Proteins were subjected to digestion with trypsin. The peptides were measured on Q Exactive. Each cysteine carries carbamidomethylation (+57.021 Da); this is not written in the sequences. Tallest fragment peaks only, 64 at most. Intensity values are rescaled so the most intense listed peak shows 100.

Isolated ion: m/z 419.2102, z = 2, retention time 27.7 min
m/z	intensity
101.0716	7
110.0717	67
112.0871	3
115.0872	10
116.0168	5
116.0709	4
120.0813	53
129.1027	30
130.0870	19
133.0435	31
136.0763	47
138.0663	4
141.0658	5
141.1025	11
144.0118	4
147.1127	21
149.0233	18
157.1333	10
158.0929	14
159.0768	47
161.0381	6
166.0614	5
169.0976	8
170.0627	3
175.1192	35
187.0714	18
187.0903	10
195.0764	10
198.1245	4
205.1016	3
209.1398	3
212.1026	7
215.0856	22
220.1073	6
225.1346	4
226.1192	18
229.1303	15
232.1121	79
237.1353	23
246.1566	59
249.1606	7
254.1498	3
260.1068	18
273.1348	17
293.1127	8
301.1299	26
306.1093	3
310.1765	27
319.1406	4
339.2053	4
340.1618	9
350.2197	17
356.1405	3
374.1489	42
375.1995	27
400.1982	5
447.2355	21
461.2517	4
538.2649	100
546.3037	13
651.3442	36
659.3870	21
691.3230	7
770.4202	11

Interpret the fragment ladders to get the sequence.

With a charge of 2+, the precursor at m/z 419.2102 amounts to 836.406 Da as a neutral molecule.

y ladder as read from the C-terminus, with water plus a proton (19.018) as the base:
y1 175.1192: +156.1014 = R
y2 246.1566: +71.0374 = A
y3 375.1995: +129.0429 = E
y4 538.2649: +163.0654 = Y
y5 651.3442: +113.0793 = L/I
Subtracting the last y ion from MH+: 186.07 = a mass that would fit W, or A + D, or E + G

What the steps support is [186.07 Da]LYEAR; they leave the rest open. Leu and Ile weigh the same, so both are written L.

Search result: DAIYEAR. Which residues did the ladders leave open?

The gap of 186.07 is DA, calculated 186.064.
Its calculated mass is 836.403 Da, and the precursor gives 836.406.

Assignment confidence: 0.98
Peak annotations: 112.0871 is immonium R-NH3, 136.0763 is immonium Y, 158.0929 is y1-NH3, 159.0768 is a2, 175.1192 is y1, 187.0714 is b2, 229.1303 is y2-NH3, 246.1566 is y2, 375.1995 is y3, 538.2649 is y4, 651.3442 is y5
Likely also present: CVNPQIVHYK/3 at m/z 419.89, with 147.1127 is y1, 260.1068 is b2, 310.1765 is y2, 374.1489 is b3, 447.2355 is y3, 546.3037 is y4, 659.3870 is y5